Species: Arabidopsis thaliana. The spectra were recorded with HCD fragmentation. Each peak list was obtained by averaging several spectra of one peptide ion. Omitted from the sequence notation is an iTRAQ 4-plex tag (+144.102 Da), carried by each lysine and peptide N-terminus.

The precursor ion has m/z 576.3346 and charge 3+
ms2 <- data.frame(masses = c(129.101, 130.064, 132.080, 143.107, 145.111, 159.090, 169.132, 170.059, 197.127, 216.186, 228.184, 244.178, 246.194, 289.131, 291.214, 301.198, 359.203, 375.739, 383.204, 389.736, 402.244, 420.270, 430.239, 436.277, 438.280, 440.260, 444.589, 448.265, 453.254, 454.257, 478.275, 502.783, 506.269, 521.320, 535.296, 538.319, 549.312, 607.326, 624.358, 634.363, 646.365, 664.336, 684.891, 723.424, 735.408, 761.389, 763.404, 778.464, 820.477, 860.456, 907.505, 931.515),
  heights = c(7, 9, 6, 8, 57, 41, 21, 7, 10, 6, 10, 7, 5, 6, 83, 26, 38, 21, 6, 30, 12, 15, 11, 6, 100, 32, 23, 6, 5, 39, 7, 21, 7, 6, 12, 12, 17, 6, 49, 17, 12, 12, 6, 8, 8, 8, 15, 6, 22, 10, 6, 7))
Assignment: VDFKEPVWFK
Confidence in the match: 0.99
Other candidates: none close
Modifications: only the fixed ones
Calculated mass: 1725.9819 Da
Bonds covered: 9 of 9
Source protein: Chlorophyll a-b binding protein 3, chloroplastic (LHCB3, Q9S7M0)
Position in protein: 122-131
Protein's organism: Arabidopsis thaliana
Fragment ions:
  438.28 y2
  291.21 y1
  145.11 whole tag
  624.36 y3
  159.09 W immonium
  454.26 b5^2
  359.20 b2
  389.74 b4^2
  820.48 y5
  169.13 internal PV-28
  502.78 b6^2
  549.31 internal FKE
  420.27 y2-18
  535.30 internal DFK
  664.34 internal DFKE
  646.37 internal FKEP
  402.24 internal KE
  197.13 internal PV
  723.42 y4
  478.28 a3
  506.27 b3
  244.18 b1
  931.52 y6-18
  907.51 b5
  607.33 y3-17
  383.20 internal PVW
  684.89 y8^2
  778.46 b4